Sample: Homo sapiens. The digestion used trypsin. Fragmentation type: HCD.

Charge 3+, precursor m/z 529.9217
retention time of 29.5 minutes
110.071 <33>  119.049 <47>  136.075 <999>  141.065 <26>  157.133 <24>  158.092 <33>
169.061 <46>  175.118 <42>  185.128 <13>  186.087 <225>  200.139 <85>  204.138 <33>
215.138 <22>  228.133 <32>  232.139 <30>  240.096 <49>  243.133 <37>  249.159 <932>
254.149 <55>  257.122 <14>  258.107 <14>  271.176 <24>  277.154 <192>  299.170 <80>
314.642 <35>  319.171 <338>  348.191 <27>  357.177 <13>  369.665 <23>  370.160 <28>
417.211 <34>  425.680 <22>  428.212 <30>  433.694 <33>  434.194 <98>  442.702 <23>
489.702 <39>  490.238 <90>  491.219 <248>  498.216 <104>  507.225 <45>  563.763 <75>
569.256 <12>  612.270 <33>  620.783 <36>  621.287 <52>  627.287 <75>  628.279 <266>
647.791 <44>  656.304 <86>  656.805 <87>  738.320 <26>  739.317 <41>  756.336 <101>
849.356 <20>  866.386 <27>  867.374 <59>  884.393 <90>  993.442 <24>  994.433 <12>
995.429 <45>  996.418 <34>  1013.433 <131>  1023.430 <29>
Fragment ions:
175.118 → y1+
232.139 → y2+
319.171 → y3+
434.194 → y4+
491.219 → y5+
628.279 → y6+
314.642 → y6++
756.336 → y7+
884.393 → y8+
442.702 → y8++
1013.433 → y9+
507.225 → y9++
563.763 → y10++
620.783 → y11++
656.304 → y12++
277.154 → b2+
348.191 → b3+
158.092 → y1-NH3+
738.320 → y7-H2O+
739.317 → y7-NH3+
369.665 → y7-H2O++
370.160 → y7-NH3++
866.386 → y8-H2O+
867.374 → y8-NH3+
433.694 → y8-H2O++
995.429 → y9-H2O+
996.418 → y9-NH3+
498.216 → y9-H2O++
612.270 → y11-NH3++
647.791 → y12-NH3++
249.159 → a2+
157.133 → int(LA-CO)
185.128 → int(LA)
186.087 → int(AN)
200.139 → int(NI-CO)
215.138 → int(IE-CO)
228.133 → int(NI)
240.096 → int(EQ-H2O)
243.133 → int(IE)
257.122 → int(QQ)
258.107 → int(EQ)
299.170 → int(LAN)
357.177 → int(NIE)
428.212 → int(ANIE)
110.071 → imm(H)
136.075 → imm(Y)
621.287 → y11++ 13C
656.805 → y12++ 13C
Suggested sequence: YLANIEQQHGN(deam)SGR, almost certain, 99%
Chemical formula: C66H102N22O24; Intensity explained: 90%; Cleavages seen: 12 of 13; From protein: Nuclear pore complex protein Nup50 (NUP50, Q9UKX7); Location: 193-206; Taxon: Homo sapiens; Precursor neutral mass: 1586.743 Da; Residues the ladder does not order: Y1-L2